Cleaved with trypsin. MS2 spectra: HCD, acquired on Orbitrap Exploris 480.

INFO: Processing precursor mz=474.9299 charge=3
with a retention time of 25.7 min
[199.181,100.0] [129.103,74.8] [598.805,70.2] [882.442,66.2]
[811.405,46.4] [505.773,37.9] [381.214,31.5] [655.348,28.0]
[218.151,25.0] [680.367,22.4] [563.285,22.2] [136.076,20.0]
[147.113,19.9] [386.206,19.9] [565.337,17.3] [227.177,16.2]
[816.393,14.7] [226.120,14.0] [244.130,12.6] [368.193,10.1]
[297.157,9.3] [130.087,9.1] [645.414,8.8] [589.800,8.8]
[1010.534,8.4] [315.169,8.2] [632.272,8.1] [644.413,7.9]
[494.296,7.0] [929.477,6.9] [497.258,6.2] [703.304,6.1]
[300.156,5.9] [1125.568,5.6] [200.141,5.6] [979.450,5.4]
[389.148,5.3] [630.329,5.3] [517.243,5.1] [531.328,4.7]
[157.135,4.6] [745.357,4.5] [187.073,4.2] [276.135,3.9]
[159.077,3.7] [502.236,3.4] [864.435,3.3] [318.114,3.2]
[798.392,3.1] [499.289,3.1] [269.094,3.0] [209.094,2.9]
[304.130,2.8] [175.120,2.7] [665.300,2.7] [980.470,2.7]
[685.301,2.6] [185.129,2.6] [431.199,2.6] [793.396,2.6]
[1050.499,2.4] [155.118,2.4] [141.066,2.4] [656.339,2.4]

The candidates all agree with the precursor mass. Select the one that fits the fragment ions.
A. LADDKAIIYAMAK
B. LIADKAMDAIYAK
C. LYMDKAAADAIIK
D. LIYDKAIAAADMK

Option B: LIADKAMDAIYAK. Count of matched b and y ions: 5 for A, 16 for B, 6 for C and 4 for D.

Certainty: confident
Annotated peaks:
- 129.10: y1-H2O+
- 130.09: y1-NH3+
- 136.08: imm Y
- 147.11: y1+
- 157.14: int. IA-CO
- 159.08: int. AD-CO
- 185.13: int. IA
- 187.07: int. AD
- 199.18: a2+
- 200.14: y2-H2O+
- 218.15: y2+
- 227.18: b2+
- 244.13: int. DK
- 300.16: int. IAD
- 315.17: int. ADK
- 318.11: int. AMD
- 381.21: y3+
- 386.21: int. ADKA
- 389.15: int. AMDA
- 431.20: int. MDAI
- 494.30: y4+
- 497.26: y9-NH3++
- 505.77: y9++
- 563.29: y10++
- 565.34: y5+
- 589.80: y11-H2O++
- 598.81: y11++
- 630.33: b12-NH3++
- 655.35: y12++
- 680.37: y6+
- 793.40: y7-H2O+
- 811.41: y7+
- 864.44: y8-H2O+
- 882.44: y8+
- 929.48: b9+
- 1010.53: y9+
- 1125.57: y10+